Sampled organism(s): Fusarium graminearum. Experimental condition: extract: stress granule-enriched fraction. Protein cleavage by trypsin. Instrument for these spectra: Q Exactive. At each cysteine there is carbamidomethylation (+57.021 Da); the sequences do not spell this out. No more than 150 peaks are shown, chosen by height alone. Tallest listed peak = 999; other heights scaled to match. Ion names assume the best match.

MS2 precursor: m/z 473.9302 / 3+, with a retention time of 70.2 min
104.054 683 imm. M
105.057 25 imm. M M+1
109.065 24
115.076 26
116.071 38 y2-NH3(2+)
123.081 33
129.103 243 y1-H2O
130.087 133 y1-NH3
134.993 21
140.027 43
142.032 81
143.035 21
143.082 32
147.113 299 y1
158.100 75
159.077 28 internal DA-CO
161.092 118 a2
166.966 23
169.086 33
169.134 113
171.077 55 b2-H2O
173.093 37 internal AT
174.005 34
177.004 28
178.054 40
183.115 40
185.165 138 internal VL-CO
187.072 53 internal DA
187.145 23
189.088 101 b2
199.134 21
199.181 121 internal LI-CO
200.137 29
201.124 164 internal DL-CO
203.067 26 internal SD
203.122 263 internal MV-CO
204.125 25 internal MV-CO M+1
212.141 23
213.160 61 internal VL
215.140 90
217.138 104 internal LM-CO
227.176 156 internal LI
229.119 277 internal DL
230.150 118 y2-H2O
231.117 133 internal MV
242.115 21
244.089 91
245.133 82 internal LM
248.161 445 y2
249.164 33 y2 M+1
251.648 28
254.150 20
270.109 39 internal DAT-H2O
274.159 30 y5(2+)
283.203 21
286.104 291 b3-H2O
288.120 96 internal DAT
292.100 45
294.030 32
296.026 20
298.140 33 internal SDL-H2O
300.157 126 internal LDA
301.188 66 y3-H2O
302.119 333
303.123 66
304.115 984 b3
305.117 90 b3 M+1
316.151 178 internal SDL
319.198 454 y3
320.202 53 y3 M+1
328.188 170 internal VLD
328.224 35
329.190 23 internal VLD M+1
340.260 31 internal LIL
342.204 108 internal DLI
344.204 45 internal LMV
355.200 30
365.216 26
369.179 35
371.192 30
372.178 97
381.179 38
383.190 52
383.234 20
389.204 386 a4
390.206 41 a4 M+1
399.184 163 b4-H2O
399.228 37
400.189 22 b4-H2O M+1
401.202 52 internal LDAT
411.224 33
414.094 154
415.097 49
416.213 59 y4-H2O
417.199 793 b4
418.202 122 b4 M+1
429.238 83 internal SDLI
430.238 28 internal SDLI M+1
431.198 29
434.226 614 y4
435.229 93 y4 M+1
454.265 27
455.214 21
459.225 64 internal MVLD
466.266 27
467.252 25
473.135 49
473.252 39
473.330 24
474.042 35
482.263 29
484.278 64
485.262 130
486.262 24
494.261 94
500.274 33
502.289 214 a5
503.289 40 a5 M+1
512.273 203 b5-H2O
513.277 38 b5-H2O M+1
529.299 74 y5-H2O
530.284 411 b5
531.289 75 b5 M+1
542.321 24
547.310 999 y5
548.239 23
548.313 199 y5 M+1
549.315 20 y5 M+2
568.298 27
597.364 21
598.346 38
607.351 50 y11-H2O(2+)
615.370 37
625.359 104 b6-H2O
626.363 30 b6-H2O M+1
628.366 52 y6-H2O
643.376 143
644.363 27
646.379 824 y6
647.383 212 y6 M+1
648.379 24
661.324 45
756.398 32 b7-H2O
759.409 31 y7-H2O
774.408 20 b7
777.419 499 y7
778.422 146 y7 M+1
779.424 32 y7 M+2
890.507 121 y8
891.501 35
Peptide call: TSDLILMVLDATK
Posterior probability: 0.99
PTMs: none | Share of listed intensity explained: 81% | Bond coverage: 11 of 12 | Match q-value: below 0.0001 | Source protein: Uncharacterized protein (FUG_LOCUS89403, A0A2H3HL50) | Protein positions: 141-153